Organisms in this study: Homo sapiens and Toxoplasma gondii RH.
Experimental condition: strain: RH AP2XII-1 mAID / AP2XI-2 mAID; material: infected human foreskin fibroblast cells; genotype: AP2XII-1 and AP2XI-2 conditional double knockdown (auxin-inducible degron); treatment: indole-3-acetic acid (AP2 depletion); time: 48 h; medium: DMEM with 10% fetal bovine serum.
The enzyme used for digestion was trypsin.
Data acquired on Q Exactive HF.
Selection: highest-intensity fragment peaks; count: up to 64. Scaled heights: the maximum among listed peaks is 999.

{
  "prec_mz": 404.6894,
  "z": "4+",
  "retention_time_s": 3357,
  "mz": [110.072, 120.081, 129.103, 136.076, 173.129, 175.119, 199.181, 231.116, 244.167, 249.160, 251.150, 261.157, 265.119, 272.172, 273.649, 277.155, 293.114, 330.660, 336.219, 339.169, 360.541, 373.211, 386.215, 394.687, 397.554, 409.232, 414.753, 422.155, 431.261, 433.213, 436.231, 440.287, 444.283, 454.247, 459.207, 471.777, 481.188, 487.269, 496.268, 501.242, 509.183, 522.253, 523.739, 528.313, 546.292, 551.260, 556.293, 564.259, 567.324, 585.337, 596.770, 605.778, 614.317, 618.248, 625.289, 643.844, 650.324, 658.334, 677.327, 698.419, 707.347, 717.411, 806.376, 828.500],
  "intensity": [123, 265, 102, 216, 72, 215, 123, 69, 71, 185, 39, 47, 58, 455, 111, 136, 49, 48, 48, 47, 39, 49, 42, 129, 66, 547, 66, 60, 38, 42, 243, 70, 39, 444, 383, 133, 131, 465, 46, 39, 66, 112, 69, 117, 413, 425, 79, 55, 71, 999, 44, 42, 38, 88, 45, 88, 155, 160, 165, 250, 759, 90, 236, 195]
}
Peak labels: {"y1 +R": 175.119, "y2 +P": 272.172, "y3 +H": 409.232, "y4 +H": 546.292, "y4++": 273.649, "y5 +M": 677.327, "y5++": 339.169, "y6 +E": 806.376, "y9++ +EFQ": 605.778, "b2 +LY": 277.155, "y5-NH3++": 330.660, "y6-H2O++": 394.687, "y7-NH3++": 459.207, "y9-H2O++": 596.770, "a2": 249.160, "internal-YEE": 422.155, "Imm-H": 110.072, "Imm-F": 120.081, "Imm-Y": 136.076}
Possible peptides:
1. LYEEFQEMHHPR - firm
Elemental formula: C72H102N20O21S
Theoretical neutral mass: 1614.7249 Da
Error: +2.2 ppm
Share of listed intensity explained: 37%
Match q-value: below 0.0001
Stretches of unproven order: L1-Y2, E4-Q6